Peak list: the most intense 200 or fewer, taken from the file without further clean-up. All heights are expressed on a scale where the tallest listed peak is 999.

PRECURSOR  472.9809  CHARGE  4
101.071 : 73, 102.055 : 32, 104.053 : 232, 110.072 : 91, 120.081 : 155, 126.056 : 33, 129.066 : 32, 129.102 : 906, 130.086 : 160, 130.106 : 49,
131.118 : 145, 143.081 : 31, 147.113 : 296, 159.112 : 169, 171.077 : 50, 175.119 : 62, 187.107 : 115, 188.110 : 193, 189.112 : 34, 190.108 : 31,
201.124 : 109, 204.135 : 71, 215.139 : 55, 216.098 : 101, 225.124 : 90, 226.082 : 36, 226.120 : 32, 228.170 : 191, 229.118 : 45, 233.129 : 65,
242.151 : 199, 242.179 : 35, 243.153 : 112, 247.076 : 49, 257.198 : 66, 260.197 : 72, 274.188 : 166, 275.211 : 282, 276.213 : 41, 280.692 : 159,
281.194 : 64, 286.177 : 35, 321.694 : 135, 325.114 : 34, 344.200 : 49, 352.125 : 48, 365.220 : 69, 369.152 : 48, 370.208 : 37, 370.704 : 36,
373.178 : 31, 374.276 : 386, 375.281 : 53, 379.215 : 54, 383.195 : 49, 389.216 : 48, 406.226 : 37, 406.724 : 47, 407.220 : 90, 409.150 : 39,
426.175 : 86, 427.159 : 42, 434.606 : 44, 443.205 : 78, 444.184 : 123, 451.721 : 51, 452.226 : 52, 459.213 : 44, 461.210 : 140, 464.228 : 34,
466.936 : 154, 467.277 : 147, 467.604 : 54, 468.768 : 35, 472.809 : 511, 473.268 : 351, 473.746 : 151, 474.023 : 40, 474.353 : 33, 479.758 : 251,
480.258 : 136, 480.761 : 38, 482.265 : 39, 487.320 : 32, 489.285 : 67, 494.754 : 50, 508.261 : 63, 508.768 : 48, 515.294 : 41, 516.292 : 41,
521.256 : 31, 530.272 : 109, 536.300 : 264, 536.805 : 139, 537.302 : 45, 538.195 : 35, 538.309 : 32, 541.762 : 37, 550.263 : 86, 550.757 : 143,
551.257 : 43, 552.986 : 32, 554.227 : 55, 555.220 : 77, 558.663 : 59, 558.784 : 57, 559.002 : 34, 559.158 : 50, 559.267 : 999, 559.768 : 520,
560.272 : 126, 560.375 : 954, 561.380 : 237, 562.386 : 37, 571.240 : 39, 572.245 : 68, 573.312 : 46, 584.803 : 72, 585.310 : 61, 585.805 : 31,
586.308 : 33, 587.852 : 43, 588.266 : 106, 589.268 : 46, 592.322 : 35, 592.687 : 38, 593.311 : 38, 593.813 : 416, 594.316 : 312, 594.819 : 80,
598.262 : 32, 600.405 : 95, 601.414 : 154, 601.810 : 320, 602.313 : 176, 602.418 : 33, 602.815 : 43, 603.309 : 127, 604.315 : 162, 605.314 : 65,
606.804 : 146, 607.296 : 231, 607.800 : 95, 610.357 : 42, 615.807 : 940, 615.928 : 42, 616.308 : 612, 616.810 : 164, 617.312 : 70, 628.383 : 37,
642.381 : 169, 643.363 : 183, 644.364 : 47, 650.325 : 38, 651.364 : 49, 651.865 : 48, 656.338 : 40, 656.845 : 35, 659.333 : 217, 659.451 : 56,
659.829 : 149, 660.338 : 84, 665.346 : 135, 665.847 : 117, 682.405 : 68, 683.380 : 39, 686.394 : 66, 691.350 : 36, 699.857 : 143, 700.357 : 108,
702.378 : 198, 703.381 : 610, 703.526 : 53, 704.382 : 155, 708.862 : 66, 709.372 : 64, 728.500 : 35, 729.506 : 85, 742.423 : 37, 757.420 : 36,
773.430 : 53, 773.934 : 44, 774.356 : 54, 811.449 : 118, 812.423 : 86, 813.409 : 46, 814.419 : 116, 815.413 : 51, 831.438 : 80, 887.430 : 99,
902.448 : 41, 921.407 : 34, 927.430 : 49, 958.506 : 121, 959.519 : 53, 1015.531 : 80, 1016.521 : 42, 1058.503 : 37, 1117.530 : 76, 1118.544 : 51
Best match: QNGSGQMDLFEERHLK
How sure: 99%
Modifications: none | Error: +2.5 ppm | Intensity explained: 22% | Bond coverage: 9 of 15 | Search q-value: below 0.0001 | Protein: DNA polymerase I (polA, B2UNN5) | Taxon: Akkermansia muciniphila | Precursor neutral mass: 1887.894 Da | Order not fixed by the main ion series: Q1-G5, E12-H14
Fragment assignments: {"101.071": "a1", "102.055": "E immonium", "104.053": "M immonium", "110.072": "H immonium", "120.081": "F immonium", "129.102": "y1-H2O", "130.086": "y1-NH3", "130.106": "y1-H2O 13C", "147.113": "y1", "226.082": "b2-NH3", "260.197": "y2", "369.152": "b4-H2O", "406.226": "y6²⁺", "426.175": "b5-H2O", "427.159": "b5-NH3", "444.184": "b5", "479.758": "y7²⁺", "480.258": "y7²⁺ 13C", "480.761": "y7²⁺ 13C2", "536.300": "y8²⁺", "536.805": "y8²⁺ 13C", "537.302": "y8²⁺ 13C2", "554.227": "b6-H2O", "555.220": "b6-NH3", "572.245": "b6", "584.803": "y9-H2O²⁺", "585.310": "y9-H2O²⁺ 13C", "593.813": "y9²⁺", "594.316": "y9²⁺ 13C", "594.819": "y9²⁺ 13C2", "650.325": "y10-H2O²⁺", "659.333": "y10²⁺", "659.829": "y10²⁺ 13C", "682.405": "y5", "811.449": "y6", "958.506": "y7"}
Probable second peptide in the scan: NTKDEPRFELVSVVKK (4+), giving b2 216.098, y3 374.276, y5 560.375, b5 588.266, b9 1117.530

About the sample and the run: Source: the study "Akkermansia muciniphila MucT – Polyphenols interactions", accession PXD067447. The biological material was derived from Akkermansia muciniphila ATCC BAA-835. Sample details: strain: MucT (ATCC BAA-835); material: cells; medium: basal medium; treatment: vehicle control; time: 21 h. The proteins were cleaved with trypsin. Measured on Orbitrap Exploris 480 (HCD).